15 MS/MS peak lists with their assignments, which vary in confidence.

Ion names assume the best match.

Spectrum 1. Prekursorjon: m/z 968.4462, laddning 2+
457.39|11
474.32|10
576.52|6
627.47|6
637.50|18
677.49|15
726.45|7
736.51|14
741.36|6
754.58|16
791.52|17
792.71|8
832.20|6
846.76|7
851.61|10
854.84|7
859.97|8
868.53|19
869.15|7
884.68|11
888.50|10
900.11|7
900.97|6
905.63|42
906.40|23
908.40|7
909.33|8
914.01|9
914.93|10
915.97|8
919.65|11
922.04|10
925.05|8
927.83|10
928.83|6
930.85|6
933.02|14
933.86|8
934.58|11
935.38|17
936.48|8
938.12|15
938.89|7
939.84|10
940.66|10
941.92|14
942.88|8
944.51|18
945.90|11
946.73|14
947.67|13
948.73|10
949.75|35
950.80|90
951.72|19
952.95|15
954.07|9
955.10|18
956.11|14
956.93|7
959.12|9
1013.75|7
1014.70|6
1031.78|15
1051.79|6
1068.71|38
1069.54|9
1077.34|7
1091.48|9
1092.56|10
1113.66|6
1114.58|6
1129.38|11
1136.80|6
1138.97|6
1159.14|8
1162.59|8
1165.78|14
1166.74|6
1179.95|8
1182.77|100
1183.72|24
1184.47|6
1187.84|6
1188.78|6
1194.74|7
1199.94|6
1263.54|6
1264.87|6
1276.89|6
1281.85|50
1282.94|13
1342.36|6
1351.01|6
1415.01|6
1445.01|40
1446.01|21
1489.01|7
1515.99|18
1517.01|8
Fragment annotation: 576.52 -> y5; 677.49 -> y6 +T; 791.52 -> y7 +N; 905.63 -> y8 +N; 1068.71 -> y9 +Y; 1182.77 -> y10 +N; 1281.85 -> y11 +V; 1445.01 -> y12 +Y; 1515.99 -> y13 +A; 754.58 -> b7; 1031.78 -> b9 +NY; 1489.01 -> b13; 1051.79 -> y9-17; 1165.78 -> y10-17; 1264.87 -> y11-17; 474.32 -> b5-18; 637.50 -> b6-18; 736.51 -> b7-18; 851.61 -> b8-17; 1013.75 -> b9-18; 627.47 -> a6; 868.53 -> b8 or y15^2+; 792.71 -> y7 isotope; 1069.54 -> y9 isotope; 1166.74 -> y10-17 isotope; 1183.72 -> y10 isotope; 1282.94 -> y11 isotope; 1446.01 -> y12 isotope; 1517.01 -> y13 isotope
ID: SLGYAYVNYNNTQDASR (confidence 99%)

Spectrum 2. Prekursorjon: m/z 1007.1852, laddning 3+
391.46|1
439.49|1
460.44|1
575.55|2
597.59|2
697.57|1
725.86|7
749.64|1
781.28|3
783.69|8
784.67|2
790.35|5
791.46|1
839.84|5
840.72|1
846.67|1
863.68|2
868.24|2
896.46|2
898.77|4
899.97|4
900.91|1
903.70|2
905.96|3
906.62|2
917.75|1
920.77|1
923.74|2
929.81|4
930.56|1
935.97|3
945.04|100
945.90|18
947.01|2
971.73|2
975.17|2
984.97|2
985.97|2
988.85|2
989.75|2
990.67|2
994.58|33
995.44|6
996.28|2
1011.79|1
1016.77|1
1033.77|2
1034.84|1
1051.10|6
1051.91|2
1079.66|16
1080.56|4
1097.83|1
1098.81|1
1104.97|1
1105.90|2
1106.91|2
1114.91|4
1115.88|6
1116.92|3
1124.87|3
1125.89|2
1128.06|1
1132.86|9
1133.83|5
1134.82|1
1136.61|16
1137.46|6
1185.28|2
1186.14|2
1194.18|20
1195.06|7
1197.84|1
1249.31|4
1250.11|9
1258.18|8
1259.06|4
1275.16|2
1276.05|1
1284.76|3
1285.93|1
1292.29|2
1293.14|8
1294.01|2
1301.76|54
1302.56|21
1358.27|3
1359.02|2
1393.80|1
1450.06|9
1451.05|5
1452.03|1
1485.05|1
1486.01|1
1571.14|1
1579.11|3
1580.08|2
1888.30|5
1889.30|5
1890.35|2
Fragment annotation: 597.59 -> y5; 783.69 -> y7 +GE; 898.77 -> y8 +D; 1124.87 -> y10 +LL; 1450.06 -> y13 +PEV; 725.86 -> y13^2+; 1579.11 -> y14 +E; 790.35 -> y14^2+; 839.84 -> y15^2+ +V; 1888.30 -> y17 +PI; 905.96 -> y25^3+; 1033.77 -> b10; 1132.86 -> b11 +V; 781.28 -> y14-18^2+; 903.70 -> b9-17; 1114.91 -> b11-18; 1115.88 -> b11-17; 784.67 -> y7 isotope; 1034.84 -> b10 isotope; 1116.92 -> b11-17 isotope; 1125.89 -> y10 isotope; 1133.83 -> b11 isotope; 1451.05 -> y13 isotope; 1580.08 -> y14 isotope; 1889.30 -> y17 isotope
ID: YAAISQDNGLVPIVEPEVLLDGEHGIDR (confidence 99%)

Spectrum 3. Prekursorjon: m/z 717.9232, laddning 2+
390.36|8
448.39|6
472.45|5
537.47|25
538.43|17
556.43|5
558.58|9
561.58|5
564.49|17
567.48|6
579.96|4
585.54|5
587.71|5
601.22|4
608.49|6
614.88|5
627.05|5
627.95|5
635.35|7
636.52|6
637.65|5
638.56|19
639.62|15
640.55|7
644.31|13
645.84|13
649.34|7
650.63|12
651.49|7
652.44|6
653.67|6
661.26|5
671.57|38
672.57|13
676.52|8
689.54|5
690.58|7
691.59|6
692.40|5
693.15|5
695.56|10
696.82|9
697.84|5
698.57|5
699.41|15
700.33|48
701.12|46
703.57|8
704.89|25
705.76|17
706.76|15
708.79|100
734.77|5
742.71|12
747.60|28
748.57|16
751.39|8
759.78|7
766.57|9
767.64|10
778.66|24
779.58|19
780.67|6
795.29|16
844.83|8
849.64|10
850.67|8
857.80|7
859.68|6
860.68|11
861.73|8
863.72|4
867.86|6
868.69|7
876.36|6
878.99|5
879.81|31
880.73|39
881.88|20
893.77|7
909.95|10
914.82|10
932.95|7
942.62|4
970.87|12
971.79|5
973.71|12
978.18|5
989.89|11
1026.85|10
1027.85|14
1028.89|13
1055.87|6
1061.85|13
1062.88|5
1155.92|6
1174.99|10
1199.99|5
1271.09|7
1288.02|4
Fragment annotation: 472.45 -> y4; 585.54 -> y5 +I; 644.31 -> y11^2+; 751.39 -> b6; 567.48 -> y5-18; 608.49 -> a5; 708.79 -> p-18^2+
ID: FLLFDDVIALLR (confidence 90%)

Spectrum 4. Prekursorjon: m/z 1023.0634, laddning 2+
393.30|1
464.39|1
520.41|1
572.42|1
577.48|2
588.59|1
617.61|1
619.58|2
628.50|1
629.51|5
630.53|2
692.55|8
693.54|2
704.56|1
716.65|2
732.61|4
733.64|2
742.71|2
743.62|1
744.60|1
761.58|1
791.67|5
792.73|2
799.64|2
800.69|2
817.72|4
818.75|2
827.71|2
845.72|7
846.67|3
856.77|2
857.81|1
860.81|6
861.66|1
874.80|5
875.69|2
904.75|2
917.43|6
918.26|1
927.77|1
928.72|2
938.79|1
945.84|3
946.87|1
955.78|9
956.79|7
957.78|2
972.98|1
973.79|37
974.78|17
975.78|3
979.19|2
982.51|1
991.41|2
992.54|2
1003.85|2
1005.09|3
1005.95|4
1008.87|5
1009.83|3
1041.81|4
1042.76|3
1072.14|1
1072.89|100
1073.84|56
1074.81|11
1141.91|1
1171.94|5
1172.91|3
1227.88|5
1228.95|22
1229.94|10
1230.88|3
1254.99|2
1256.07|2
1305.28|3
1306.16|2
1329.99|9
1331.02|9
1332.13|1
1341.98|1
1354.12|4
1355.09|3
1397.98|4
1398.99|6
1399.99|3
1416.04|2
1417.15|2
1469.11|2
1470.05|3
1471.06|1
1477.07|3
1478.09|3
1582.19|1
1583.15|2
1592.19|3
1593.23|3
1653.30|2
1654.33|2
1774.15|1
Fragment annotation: 577.48 -> y5; 692.55 -> y6 +D; 791.67 -> y7 +V; 904.75 -> y8 +L; 1072.89 -> y10 +PA; 1171.94 -> y11 +V; 1228.95 -> y12 +G; 1329.99 -> y13 +T; 1477.07 -> y14 +F; 1592.19 -> y15 +D; 860.81 -> y16^2+ +Q; 917.43 -> y17^2+ +L; 817.72 -> b7; 874.80 -> b8 +G; 973.79 -> b9 +V; 1254.99 -> b12 +PAL; 1354.12 -> b13 +V; 1469.11 -> b14 +D; 799.64 -> b7-18; 856.77 -> b8-18; 955.78 -> b9-18; 945.84 -> a9; 693.54 -> y6 isotope; 792.73 -> y7 isotope; 818.75 -> b7 isotope; 857.81 -> b8-18 isotope; 875.69 -> b8 isotope; 974.78 -> b9 isotope; 1073.84 -> y10 isotope; 1172.91 -> y11 isotope; 1229.94 -> y12 isotope; 1256.07 -> b12 isotope; 1331.02 -> y13 isotope; 1355.09 -> b13 isotope; 1478.09 -> y14 isotope; 1593.23 -> y15 isotope
ID: VILQDFTGVPALVDLAAM[Oxidation]R (confidence 99%)

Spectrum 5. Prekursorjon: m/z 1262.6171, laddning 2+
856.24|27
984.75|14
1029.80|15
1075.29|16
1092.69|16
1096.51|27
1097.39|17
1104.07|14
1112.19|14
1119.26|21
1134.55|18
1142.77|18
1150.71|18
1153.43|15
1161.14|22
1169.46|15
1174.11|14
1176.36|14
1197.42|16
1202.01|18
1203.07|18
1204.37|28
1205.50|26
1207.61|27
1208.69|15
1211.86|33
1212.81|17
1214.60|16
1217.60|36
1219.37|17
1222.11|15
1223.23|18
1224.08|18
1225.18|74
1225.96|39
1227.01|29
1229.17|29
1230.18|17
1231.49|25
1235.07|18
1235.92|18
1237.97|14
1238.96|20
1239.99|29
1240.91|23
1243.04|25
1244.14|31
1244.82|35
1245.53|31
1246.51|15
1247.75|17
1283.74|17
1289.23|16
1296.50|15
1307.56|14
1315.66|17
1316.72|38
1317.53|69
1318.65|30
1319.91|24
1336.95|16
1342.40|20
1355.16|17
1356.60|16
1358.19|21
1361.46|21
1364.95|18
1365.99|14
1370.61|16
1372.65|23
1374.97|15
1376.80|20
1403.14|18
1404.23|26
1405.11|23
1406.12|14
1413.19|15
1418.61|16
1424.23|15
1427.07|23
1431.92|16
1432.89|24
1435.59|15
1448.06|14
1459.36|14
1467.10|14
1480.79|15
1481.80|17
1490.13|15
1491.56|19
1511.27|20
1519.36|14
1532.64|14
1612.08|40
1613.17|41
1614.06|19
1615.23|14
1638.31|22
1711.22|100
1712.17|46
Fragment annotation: 1150.71 -> b11
ID: LFEYGGFPPAANYLFLGDYVDR (confidence 60%)

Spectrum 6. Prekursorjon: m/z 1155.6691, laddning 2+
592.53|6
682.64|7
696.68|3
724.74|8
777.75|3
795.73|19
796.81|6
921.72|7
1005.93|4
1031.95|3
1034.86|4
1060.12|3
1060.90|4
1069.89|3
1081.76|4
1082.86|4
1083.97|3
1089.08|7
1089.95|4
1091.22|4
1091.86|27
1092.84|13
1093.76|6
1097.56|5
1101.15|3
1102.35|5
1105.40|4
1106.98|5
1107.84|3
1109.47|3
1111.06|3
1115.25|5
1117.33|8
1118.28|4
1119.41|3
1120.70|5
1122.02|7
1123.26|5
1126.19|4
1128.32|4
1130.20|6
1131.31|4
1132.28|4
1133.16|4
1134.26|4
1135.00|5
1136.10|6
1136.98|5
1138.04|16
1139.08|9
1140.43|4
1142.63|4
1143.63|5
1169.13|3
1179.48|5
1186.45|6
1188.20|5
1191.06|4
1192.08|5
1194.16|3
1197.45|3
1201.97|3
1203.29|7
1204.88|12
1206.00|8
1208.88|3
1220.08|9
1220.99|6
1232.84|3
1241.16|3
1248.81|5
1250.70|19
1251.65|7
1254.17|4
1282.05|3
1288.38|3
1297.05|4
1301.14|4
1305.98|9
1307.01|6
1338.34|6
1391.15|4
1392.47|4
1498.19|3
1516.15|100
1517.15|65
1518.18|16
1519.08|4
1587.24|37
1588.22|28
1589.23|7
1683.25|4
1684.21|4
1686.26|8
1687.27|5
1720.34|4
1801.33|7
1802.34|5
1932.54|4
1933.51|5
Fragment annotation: 592.53 -> y6; 921.72 -> y9 +ETV; 1034.86 -> y10 +I; 1091.86 -> y11 +G; 1204.88 -> y12 +L; 1305.98 -> y13 +T; 1516.15 -> y15 +PL; 1587.24 -> y16 +A; 1686.26 -> y17 +V; 1801.33 -> y18 +D; 724.74 -> b7; 795.73 -> b8 +A; 1005.93 -> b10 +PL; 1106.98 -> b11 +T; 1220.08 -> b12 +L; 1932.54 -> b20; 1498.19 -> y15-18; 777.75 -> b8-18; 1201.97 -> b12-18; 696.68 -> a7; 1192.08 -> a12; 796.81 -> b8 isotope; 1092.84 -> y11 isotope; 1107.84 -> b11 isotope; 1206.00 -> y12 isotope; 1220.99 -> b12 isotope; 1307.01 -> y13 isotope; 1517.15 -> y15 isotope; 1588.22 -> y16 isotope; 1687.27 -> y17 isotope; 1802.34 -> y18 isotope; 1933.51 -> b20 isotope
ID: GILLLDVAPLTLGIETVGGVMTK (confidence 99%)

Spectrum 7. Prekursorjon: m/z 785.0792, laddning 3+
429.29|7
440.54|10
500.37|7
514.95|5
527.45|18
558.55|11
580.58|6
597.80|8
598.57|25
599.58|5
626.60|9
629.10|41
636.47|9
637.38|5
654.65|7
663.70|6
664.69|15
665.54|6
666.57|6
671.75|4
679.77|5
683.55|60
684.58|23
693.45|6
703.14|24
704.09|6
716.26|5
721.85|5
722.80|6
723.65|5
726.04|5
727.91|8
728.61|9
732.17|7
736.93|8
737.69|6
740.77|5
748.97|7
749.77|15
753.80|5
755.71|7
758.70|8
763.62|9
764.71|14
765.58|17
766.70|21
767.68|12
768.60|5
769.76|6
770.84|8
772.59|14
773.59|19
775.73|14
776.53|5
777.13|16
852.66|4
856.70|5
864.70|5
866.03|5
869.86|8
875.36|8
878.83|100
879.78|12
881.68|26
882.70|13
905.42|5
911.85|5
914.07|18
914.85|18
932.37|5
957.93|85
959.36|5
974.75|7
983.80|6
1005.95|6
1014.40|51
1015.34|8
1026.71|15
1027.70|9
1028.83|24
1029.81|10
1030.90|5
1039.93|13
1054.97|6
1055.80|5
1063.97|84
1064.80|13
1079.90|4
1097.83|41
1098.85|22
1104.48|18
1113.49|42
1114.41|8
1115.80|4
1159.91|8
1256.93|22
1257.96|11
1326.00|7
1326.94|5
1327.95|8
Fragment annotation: 527.45 -> y4; 626.60 -> y5 +V; 683.55 -> y6 +G; 881.68 -> y8 +VV; 1028.83 -> y9 +F; 1159.91 -> y10 +M; 1256.93 -> y11 +P; 629.10 -> y11^2+; 1327.95 -> y12 +A; 664.69 -> y12^2+; 878.83 -> y16^2+; 957.93 -> y18^2+ +SA; 1014.40 -> y19^2+ +I; 1063.97 -> y20^2+ +V; 1113.49 -> y21^2+ +V; 440.54 -> b4; 598.57 -> b6 +SA; 1026.71 -> b10; 1097.83 -> b11 +A; 1326.00 -> b13 +PM; 663.70 -> b13^2+; 1039.93 -> b20^2+; 764.71 -> b8-18 or y7-18; 765.58 -> y7-17 or b8-17; 914.07 -> y17^2+ or b18^2+; 1104.48 -> b21^2+ or y21-18^2+; 599.58 -> b6 isotope; 684.58 -> y6 isotope; 882.70 -> y8 isotope; 1027.70 -> b10 isotope; 1029.81 -> y9 isotope; 1098.85 -> b11 isotope; 1257.96 -> y11 isotope; 1326.94 -> b13 isotope
ID: KVVISAPSEDAPMFVVGVNHEK (confidence 99%)

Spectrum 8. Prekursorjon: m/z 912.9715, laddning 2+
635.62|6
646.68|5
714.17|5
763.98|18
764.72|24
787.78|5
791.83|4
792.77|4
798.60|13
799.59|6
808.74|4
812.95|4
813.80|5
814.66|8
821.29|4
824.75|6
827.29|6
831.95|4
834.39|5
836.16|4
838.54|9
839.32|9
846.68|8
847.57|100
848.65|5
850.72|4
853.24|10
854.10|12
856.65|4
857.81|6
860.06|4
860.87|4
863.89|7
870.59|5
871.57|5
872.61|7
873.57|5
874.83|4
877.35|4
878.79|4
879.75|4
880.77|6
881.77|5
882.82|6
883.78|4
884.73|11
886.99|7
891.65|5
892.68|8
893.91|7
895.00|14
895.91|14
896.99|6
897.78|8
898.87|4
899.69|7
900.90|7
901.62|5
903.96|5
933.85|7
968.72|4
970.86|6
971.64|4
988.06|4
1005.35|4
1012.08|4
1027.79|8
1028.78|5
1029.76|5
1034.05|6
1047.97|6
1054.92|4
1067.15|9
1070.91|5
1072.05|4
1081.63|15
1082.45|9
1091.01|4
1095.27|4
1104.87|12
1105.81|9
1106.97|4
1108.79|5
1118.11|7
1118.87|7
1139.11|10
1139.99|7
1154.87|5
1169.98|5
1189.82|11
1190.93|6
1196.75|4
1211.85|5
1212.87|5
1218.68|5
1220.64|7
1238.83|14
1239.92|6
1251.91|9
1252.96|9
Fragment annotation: 847.57 -> b9-18; 848.65 -> b9-18 isotope
ID: TAATTQFGSGWAWLSLK (confidence 55%); alternatively DNVWRSVFHPGAGRAR (confidence 5%)

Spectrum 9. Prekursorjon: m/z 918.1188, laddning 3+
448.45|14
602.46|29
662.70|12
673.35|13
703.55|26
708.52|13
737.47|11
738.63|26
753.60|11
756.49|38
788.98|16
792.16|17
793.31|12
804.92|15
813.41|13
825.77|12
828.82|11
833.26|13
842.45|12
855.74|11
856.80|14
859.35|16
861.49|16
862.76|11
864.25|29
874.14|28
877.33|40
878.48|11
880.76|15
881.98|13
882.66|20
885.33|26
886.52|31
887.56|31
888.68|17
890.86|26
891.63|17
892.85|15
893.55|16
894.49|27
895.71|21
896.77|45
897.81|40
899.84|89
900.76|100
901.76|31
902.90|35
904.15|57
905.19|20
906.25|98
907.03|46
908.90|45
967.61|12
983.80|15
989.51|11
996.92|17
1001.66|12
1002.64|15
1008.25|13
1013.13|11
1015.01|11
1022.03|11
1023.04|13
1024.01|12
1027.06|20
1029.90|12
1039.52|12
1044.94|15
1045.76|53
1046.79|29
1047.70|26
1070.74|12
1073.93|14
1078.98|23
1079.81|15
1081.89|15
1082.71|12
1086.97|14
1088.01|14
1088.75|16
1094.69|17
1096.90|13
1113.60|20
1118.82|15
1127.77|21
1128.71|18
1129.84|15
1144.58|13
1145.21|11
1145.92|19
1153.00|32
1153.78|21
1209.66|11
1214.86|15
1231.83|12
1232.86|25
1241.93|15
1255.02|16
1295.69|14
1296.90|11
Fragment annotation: 708.52 -> y6; 1070.74 -> y9 +SQF; 1127.77 -> y10 +G; 893.55 -> y17^2+; 1002.64 -> y19^2+ +M[Oxidation]A; 1045.76 -> y20^2+ +S; 967.61 -> b10; 1209.66 -> b13 +NAG; 756.49 -> b16^2+ +SNT; 813.41 -> b17^2+ +N; 1023.04 -> b21^2+; 1153.00 -> b23^2+ +FI; 1128.71 -> y10 isotope
ID: HTGPGVLSM[Oxidation]ANAGSNTNGSQFFITTVK (confidence 99%)

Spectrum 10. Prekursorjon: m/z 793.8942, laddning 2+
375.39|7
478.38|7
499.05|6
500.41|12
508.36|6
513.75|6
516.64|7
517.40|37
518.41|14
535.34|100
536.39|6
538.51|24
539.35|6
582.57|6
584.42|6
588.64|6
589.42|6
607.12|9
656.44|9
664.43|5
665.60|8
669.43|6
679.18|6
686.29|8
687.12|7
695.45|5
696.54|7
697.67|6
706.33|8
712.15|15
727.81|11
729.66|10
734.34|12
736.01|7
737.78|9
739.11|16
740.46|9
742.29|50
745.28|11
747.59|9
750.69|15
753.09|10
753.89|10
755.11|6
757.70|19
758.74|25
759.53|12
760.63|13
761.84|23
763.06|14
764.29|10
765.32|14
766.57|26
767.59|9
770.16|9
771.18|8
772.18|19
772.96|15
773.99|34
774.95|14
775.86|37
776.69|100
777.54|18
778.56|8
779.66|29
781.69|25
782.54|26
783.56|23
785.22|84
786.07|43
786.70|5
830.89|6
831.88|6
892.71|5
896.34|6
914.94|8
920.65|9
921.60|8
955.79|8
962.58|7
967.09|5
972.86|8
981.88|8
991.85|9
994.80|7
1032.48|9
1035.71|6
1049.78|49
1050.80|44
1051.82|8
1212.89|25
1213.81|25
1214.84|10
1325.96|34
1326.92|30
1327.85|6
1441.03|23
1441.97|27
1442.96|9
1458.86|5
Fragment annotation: 375.39 -> y3 +LDK; 538.51 -> y4 +Y; 656.44 -> b6; 757.70 -> b7 +T; 920.65 -> b8 +Y; 1049.78 -> b9 +E; 1212.89 -> b10 +Y; 1325.96 -> b11 +L; 1441.03 -> b12 +D; 582.57 -> b5-17; 892.71 -> a8; 785.22 -> p-18^2+; 539.35 -> y4 isotope; 1326.92 -> b11 isotope
ID: RLQNSGTYEYLDK (confidence 98%)

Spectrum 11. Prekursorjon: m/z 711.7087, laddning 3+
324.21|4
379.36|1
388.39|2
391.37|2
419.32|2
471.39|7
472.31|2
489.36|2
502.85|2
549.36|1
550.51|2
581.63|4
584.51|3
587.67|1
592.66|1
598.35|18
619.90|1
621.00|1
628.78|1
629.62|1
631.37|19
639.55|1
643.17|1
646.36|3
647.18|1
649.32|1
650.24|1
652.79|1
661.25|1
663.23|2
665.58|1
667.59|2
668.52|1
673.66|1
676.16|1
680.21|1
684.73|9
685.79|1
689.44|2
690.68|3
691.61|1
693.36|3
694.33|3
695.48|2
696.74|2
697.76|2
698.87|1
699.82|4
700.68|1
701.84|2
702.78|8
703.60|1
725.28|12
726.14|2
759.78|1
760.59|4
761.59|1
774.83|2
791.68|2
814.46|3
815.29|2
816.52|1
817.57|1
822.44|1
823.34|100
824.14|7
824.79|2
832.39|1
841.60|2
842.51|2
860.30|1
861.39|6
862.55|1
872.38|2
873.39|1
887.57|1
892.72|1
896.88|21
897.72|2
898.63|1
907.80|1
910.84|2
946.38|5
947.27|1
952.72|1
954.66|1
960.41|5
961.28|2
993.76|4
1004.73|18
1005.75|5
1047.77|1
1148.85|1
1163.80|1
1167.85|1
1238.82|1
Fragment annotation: 584.51 -> y12^2+; 725.28 -> y15^2+ +PAL; 823.34 -> y17^2+ +PV; 896.88 -> y18^2+ +M[Oxidation]; 598.35 -> y18^3+; 631.37 -> y19^3+ +V; 324.21 -> b3-18
ID: ELVM[Oxidation]PVPALNVINGGSHAGNK (confidence 99%)

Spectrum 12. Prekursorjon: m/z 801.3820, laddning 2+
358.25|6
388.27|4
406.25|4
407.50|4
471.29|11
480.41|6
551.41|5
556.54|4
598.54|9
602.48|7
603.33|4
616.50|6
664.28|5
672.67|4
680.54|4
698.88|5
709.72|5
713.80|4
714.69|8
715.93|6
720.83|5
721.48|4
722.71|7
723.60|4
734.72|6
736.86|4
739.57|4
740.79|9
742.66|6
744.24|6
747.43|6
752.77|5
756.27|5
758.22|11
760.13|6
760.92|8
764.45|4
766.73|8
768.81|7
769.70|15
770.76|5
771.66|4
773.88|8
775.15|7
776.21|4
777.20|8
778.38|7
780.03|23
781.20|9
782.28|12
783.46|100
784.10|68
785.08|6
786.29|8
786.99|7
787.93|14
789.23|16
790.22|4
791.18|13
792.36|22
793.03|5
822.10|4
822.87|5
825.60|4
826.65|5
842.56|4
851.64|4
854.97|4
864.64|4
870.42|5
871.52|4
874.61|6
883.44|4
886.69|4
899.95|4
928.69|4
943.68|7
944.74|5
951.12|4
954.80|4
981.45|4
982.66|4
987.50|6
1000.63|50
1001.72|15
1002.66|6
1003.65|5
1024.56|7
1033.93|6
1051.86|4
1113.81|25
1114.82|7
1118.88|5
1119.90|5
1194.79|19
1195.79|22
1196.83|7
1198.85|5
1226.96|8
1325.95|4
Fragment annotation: 480.41 -> y4; 551.41 -> y5 +A; 714.69 -> y6 +Y; 842.56 -> y7 +Q; 943.68 -> y8 +T; 1000.63 -> y9 +G; 1113.81 -> y10 +L; 1226.96 -> y11 +I; 1325.95 -> y12 +V; 602.48 -> b5; 1051.86 -> b9; 825.60 -> y7-17; 471.29 -> b4-18; 742.66 -> b7-18; 944.74 -> y8 isotope; 1001.72 -> y9 isotope; 1114.82 -> y10 isotope
ID: EM[Oxidation]VILGTQYAGEM[Oxidation]K (confidence 99%)

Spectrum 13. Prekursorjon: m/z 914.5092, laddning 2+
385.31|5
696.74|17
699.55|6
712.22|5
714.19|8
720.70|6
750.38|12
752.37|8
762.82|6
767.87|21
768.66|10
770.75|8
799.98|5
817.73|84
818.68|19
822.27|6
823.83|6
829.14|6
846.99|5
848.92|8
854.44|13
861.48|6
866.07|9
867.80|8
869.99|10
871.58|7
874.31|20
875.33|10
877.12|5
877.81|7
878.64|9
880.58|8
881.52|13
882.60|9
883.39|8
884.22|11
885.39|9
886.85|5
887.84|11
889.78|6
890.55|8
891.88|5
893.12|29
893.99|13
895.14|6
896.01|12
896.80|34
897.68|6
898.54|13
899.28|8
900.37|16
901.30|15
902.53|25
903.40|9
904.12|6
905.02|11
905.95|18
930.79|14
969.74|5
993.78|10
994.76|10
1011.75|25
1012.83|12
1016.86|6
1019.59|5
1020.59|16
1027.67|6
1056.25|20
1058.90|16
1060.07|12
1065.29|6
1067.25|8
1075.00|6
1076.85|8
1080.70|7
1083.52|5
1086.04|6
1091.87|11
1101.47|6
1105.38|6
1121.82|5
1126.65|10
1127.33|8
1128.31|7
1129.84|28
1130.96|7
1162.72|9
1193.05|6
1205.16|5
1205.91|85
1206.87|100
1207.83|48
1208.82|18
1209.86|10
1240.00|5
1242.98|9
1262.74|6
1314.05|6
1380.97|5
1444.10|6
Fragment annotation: 720.70 -> y6; 817.73 -> y7 +P; 930.79 -> y8 +L; 1058.90 -> y9 +Q; 1129.84 -> y10 +A; 1242.98 -> y11 +L; 1314.05 -> y12 +A; 699.55 -> b7; 770.75 -> b8 +A; 898.54 -> b9 +Q; 1011.75 -> b10 +L; 1205.91 -> b12 +PP; 1444.10 -> b14 +TH; 385.31 -> b4-17; 880.58 -> b9-18; 993.78 -> b10-18; 1091.87 -> b11-17; 905.95 -> p-18^2+; 818.68 -> y7 isotope; 1012.83 -> b10 isotope; 1060.07 -> y9 isotope; 1130.96 -> y10 isotope
ID: SAQDIALAQLPPTHPIR (confidence 99%)

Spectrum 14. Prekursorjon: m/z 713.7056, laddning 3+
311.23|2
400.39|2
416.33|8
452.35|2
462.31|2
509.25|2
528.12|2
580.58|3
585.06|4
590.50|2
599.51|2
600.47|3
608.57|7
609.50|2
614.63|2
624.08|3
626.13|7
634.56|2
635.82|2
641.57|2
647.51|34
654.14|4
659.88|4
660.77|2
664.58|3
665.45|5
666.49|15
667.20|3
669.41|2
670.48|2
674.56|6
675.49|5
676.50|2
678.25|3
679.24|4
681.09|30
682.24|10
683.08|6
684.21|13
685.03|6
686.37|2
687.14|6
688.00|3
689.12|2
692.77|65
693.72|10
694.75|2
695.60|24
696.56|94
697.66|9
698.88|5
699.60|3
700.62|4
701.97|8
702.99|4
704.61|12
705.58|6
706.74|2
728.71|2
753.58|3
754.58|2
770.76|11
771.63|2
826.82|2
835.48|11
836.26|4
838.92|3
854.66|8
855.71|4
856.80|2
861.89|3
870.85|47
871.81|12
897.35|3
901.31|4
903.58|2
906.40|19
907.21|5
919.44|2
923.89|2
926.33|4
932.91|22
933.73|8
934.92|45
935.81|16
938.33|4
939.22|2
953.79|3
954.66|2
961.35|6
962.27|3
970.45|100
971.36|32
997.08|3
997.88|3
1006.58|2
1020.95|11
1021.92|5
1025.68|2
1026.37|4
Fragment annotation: 462.31 -> y4; 770.76 -> y13^2+; 870.85 -> y15^2+ +AE; 906.40 -> y16^2+ +A; 934.92 -> y17^2+ +G; 970.45 -> y18^2+ +A; 1020.95 -> y19^2+ +T; 681.09 -> y19^3+; 932.91 -> b18^2+
ID: VTAGAAEKPM[Oxidation]ITVTYKGEEK (confidence 99%)

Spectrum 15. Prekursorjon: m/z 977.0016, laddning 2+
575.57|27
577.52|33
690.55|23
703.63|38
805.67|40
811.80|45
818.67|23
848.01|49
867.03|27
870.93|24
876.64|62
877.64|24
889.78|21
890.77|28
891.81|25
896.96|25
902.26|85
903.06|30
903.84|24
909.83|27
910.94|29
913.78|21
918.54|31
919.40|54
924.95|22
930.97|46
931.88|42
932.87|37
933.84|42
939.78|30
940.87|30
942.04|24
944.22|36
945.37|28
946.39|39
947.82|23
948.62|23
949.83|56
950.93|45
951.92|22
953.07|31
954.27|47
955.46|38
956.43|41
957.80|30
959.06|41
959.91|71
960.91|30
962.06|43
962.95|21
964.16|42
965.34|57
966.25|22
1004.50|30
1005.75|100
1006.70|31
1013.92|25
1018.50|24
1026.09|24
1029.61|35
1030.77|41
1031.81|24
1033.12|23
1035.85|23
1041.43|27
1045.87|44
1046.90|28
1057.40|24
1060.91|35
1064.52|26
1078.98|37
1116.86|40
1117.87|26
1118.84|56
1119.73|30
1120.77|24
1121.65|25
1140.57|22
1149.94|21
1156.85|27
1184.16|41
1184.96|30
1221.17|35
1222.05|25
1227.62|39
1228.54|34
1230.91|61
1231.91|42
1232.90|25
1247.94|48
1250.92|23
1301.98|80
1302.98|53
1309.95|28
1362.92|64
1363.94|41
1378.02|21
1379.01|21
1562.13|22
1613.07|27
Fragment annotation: 575.57 -> y5; 703.63 -> y7 +GA; 930.97 -> y9 +NL; 1045.87 -> y10 +D; 1116.86 -> y11 +A; 1230.91 -> y12 +N; 1301.98 -> y13 +A; 1562.13 -> y15 +FI; 1250.92 -> b11; 1379.01 -> b13 +GA; 913.78 -> y9-17; 890.77 -> b8-18; 1046.90 -> y10 isotope; 1117.87 -> y11 isotope; 1231.91 -> y12 isotope; 1302.98 -> y13 isotope
ID: EYVFIANADNLGATVDLK (confidence 90%)

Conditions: Sampled organism(s): Selaginella moellendorffii. The protease here was trypsin. What were the spectra measured on? Orbitrap Fusion Lumos. Low-resolution MS/MS; allow 0.5 m/z on fragment masses.